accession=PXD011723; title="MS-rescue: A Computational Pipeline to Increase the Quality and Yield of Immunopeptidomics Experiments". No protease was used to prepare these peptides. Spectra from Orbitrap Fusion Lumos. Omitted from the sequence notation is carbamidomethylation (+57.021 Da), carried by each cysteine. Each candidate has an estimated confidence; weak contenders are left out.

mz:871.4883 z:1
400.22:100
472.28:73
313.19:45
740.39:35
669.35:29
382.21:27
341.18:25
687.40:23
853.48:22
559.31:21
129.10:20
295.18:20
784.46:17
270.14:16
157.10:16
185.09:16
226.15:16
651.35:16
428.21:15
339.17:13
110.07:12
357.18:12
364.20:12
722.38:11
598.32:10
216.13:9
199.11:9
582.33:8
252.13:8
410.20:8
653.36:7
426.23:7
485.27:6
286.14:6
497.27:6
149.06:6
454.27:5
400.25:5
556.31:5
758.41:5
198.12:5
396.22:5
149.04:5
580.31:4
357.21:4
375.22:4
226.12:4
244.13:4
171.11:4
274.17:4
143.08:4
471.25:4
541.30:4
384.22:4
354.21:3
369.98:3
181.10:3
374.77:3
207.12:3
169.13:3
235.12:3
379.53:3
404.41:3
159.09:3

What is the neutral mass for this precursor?
Applying (m/z − 1.00728) × 1 yields 870.481 Da.

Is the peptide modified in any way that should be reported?
No, none.

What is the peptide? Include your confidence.
SPKSPTAAL
Match confidence: 99%
Runners-up: nothing close

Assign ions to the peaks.
internal AA (143.08), a2 (157.10), internal PT-CO (171.11), internal PT-H2O (181.10), b2 (185.09), internal KS-H2O (198.12), internal PT (199.11), internal KS (216.13), internal TAA-H2O (226.12), internal PK (226.15), internal TAA (244.13), internal PTA-H2O (252.13), internal PTA (270.14), y3 (274.17), internal SPT (286.14), b3 (313.19), internal PTAA (341.18), internal SPTA (357.18), y4-H2O (357.21), y4 (375.22), b4-H2O (382.21), b4 (400.22), y5-H2O (454.27), y5 (472.28), b5 (497.27), y6-H2O (541.30), y6 (559.31), b6-H2O (580.31), internal PKSPTA (582.33), b6 (598.32), b7-H2O (651.35), b7 (669.35), y7 (687.40), b8-H2O (722.38), b8 (740.39), y8 (784.46), parent-H2O (853.48)

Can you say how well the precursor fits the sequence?
Theory gives m/z 871.4884; the error is then -0.1 ppm.

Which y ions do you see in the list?
y3, y4, y5, y6, y7 and y8.

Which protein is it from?
Centrosomal protein of 55 kDa (CEP55, Q53EZ4), residues 425 to 433.

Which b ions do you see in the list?
b2, b3, b4, b5, b6, b7 and b8.